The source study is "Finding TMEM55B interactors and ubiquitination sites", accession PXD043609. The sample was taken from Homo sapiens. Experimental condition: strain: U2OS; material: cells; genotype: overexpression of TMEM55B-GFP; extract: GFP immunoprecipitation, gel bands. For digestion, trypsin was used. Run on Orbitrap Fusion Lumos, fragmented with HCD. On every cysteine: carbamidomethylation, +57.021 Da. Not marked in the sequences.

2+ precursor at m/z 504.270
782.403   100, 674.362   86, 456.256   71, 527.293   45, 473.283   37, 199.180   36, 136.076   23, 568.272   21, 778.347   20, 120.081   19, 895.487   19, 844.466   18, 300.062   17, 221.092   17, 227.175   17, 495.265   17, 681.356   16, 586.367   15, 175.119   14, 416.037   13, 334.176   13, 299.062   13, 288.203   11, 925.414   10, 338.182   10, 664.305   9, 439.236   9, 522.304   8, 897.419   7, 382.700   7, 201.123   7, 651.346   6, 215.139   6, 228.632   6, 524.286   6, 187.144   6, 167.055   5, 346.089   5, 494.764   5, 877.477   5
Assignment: YGIFAPPSR, 99%
Chemical formula: C48H70N12O12
Theoretical neutral mass: 1006.5236 Da
Intensity explained: 42%
Bonds covered: 6 of 8
Observed mass: 1006.525 Da
Residues the ladder does not order: P6-S8
Fragment annotation: y1 at 175.119, y4 at 456.256, y4 2+ at 228.632, y5 at 527.293, y6 at 674.362, y8 at 844.466, b2 at 221.092, b3 at 334.176, prec-H2O 2+ at 495.265, F immonium at 120.081, Y immonium at 136.076